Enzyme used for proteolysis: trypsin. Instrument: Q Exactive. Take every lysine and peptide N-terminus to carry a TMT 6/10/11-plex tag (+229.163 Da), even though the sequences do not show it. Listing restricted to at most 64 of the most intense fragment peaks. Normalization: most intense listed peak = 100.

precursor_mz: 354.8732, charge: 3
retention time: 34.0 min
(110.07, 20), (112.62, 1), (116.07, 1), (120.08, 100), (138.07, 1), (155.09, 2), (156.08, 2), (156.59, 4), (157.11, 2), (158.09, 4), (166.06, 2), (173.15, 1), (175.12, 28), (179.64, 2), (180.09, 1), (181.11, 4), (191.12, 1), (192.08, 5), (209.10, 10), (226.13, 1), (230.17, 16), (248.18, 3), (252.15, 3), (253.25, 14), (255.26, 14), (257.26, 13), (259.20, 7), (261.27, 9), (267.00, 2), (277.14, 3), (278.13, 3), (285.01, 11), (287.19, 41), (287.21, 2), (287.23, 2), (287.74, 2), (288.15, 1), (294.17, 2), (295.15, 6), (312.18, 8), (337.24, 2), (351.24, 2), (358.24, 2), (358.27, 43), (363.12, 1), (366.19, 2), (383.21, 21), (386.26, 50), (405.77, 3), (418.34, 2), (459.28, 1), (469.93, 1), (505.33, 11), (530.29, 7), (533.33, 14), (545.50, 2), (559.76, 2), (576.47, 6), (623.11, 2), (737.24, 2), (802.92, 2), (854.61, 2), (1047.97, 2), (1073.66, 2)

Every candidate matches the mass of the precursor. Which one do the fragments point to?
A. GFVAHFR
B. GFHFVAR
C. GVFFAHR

GVFFAHR, choice C.

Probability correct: 0.99
Peak annotations: 110.07 imm H; 120.08 imm F; 156.59 y(2)++; 157.11 y(1)-H2O; 158.09 y(1)-NH3; 175.12 y(1); 181.11 internal AH-CO; 209.10 internal AH; 230.17 intact tag; 259.20 a(1); 287.19 b(1); 294.17 y(2)-H2O; 295.15 y(2)-NH3; 312.18 y(2); 358.27 a(2); 366.19 y(3)-NH3; 383.21 y(3); 386.26 b(2); 505.33 a(3); 530.29 y(4); 533.33 b(3)